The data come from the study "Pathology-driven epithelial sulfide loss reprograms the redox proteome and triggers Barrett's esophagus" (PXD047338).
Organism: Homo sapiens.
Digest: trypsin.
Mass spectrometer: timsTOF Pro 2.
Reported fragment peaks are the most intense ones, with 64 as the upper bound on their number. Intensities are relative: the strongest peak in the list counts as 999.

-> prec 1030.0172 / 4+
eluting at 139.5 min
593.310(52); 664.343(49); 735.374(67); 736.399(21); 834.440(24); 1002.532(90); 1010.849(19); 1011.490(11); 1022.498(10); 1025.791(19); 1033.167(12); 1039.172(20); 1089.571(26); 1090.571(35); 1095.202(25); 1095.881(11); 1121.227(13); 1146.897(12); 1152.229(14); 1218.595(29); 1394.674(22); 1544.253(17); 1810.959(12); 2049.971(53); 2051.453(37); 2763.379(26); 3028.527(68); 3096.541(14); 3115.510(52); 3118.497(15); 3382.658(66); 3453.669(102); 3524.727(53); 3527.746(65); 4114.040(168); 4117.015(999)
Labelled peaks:
m/z 593.310: y5
m/z 664.343: y6 +A
m/z 735.374: y7 +A
m/z 834.440: y8 +V
m/z 1002.532: y10 +PA
m/z 1089.571: y11 +S
m/z 1218.595: y12 +E
m/z 3115.510: b28
m/z 3382.658: b31 +PAV
m/z 3453.669: b32 +A
m/z 3524.727: b33 +A
m/z 4117.015: precursor
m/z 1090.571: y11 M+1
Best hit: LPEEWSQWLGGSSWPGYVRPLPPAAIESPAVAAPAYSR + an aluminium ion in place of three protons (+23.958 Da) (site open), 40%